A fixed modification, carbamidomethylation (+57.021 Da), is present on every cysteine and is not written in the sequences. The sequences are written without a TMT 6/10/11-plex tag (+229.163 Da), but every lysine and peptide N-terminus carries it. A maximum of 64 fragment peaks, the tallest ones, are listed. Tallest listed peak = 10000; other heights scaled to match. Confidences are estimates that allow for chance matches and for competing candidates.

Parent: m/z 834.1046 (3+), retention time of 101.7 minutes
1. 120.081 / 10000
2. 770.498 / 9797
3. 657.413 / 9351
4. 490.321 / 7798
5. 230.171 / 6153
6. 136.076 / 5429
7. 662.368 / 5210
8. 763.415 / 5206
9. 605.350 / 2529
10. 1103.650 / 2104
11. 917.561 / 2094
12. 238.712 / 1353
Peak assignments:
- y3, 490.321
- y4, 605.350
- y5, 662.368
- y6, 763.415
- b4, 657.413
- b5, 770.498
- b6, 917.561
- F immonium, 120.081
- Y immonium, 136.076
- cleaved tag, 230.171
Plausible peptides:
#1 LLSNLFANYAGADSATGDGGK - 0.90
Modifications: only the fixed ones; Calculated mass: 2499.3011 Da; Share of listed intensity explained: 95%; Bonds covered: 7 of 20; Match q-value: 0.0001; Source protein: Myosin heavy chain 7-like isoform X1 (myh7l, A0AC58H620); Neutral mass: 2499.292 Da; Residues whose order the peaks leave open: L1-N4, A7-A15, G19-K21

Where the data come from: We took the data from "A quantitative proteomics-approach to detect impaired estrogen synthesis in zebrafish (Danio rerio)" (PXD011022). Sample organism: Danio rerio. Conditions of this sample: material: liver; time: 21 days exposure. The peptides come from proteins digested with trypsin. The mass spectrometer used for acquisition was Q Exactive.